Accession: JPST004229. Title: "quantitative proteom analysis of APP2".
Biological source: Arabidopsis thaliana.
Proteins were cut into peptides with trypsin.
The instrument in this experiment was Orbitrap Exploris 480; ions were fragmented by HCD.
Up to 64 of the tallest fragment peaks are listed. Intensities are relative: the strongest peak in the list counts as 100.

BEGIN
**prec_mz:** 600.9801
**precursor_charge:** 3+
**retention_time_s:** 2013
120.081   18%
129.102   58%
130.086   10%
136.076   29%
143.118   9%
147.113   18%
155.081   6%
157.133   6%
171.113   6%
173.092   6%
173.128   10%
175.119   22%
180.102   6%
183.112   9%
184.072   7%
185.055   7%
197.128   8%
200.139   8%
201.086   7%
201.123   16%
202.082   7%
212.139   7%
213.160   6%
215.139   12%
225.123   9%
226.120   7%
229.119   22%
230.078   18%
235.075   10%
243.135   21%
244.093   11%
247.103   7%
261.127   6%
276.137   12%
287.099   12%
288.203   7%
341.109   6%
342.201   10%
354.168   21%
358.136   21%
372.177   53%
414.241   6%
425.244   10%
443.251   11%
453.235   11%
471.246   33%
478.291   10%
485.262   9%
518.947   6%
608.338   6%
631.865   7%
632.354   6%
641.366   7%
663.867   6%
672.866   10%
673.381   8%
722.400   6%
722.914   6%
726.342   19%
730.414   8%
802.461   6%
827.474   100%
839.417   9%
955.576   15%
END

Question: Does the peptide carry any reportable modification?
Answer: Yes, the peptide bears oxidation on M7.

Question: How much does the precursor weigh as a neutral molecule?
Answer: 1799.918 Da, found by subtracting 1.00728 from the m/z and multiplying the difference by 3.

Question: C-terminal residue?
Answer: R = arginine.

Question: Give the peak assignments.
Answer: {"y1 +R": 175.119, "y2 +L": 288.203, "y7": 730.414, "y8 +P": 827.474, "y8++": 414.241, "y9 +K": 955.576, "y9++": 478.291, "y11++ +LM(ox)": 608.338, "y12++ +E": 672.866, "y13++ +V": 722.400, "b2 +ND": 230.078, "b3 +Q": 358.136, "y12-H2O++": 663.867, "b3-NH3": 341.109, "a2": 202.082, "internal PGA": 226.120, "internal VEL": 342.201}

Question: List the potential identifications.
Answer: NDQVELM(ox)KPGATVNLR (99%)